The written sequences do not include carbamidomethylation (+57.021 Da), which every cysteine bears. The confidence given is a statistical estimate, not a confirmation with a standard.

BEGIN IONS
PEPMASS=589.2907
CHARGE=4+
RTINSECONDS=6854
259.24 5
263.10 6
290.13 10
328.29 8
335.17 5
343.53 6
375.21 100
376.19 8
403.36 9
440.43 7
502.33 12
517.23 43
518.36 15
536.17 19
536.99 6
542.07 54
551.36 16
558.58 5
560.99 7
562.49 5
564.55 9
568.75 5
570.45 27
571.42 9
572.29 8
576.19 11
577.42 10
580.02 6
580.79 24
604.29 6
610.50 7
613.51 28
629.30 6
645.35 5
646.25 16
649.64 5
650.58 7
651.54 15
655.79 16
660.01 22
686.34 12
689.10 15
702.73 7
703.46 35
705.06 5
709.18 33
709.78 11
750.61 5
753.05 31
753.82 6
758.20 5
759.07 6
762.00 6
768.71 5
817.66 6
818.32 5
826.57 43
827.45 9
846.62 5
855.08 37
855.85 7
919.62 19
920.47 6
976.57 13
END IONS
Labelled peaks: {"y2": 290.13, "y3": 403.36, "b13^3": 502.33, "y4": 517.23, "y4 13C": 518.36, "b14^3": 551.36, "b10^2": 560.99, "b15^3": 570.45, "b11^2": 610.50, "b16^3": 613.51, "y5-NH3": 629.30, "y5": 646.25, "y17^3": 655.79, "b12^2": 660.01, "y11^2 or y6-NH3": 686.34, "b18^3": 689.10, "y6": 703.46, "y18^3": 709.18, "b13^2": 753.05, "b14^2": 826.57, "b15^2": 855.08, "b16^2": 919.62, "b17^2": 976.57}
Proposed peptide: DNCGGLLRPHVVWFGENLDR (high)
Modified residues: only the fixed ones
Chemical formula: C103H156N32O30S
Precursor error: -2.1 ppm
Backbone bonds with an ion: 11 of 19

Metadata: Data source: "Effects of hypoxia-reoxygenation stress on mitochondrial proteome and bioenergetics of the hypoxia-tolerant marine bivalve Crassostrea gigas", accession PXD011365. Sample species: Magallana gigas. Sample details: material: gill mitochondria; extract: phosphoprotein-enriched mitochondrial proteins. The protease here was trypsin. Fragmented using CID. Expect fragment mass errors of up to 0.5 m/z.